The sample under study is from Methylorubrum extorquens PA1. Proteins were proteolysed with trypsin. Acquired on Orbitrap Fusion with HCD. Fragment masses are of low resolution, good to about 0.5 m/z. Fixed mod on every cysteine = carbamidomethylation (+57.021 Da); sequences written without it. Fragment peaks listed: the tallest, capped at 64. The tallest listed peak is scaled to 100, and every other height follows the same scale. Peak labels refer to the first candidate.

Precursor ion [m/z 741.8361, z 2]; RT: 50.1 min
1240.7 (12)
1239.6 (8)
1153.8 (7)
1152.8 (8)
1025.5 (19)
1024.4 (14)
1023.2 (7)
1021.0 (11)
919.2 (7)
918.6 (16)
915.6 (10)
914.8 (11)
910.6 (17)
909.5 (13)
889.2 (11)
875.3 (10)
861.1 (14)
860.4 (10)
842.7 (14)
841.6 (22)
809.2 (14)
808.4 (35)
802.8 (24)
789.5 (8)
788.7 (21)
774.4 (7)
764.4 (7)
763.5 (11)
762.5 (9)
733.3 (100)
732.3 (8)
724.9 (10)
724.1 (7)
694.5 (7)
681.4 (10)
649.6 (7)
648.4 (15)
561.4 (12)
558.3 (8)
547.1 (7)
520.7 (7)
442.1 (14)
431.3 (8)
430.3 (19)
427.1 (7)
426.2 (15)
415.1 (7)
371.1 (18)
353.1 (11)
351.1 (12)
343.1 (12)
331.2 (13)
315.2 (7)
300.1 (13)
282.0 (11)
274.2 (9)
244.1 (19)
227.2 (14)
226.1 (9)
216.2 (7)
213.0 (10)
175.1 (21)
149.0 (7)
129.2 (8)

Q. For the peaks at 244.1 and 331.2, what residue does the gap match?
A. Gap: 87.1 | Match: serine (S) | Residue mass: 87.0

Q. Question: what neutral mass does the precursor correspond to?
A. 1481.658 Da, which is the difference m/z − 1.00728 multiplied by 2.

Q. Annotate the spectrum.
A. y1 at 175.1 | a2 at 216.2 | b2-18 at 226.1 | b2-17 at 227.2 | b2 at 244.1 | y2 at 274.2 | b3 at 331.2 | b4-17 at 371.1 | y4 at 430.3 | b5-17 at 442.1 | y5 at 561.4 | y6 at 648.4 | y6 13C at 649.6 | y7 at 762.5 | y8 at 909.5 | y9 at 1024.4 | y12 at 1239.6

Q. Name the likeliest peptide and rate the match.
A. QDSGADFNSMGVVR - 0.99

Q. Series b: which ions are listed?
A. b2 and b3.

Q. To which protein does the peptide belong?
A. L,D-transpeptidase family protein (KEC54_08040, A0A1P8QIM4), residues 288 to 301.

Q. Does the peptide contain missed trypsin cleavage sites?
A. Zero missed sites.

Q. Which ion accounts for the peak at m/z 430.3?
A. m/z 430.3 represents y4, namely the last 4 residues (GVVR), charge 1+.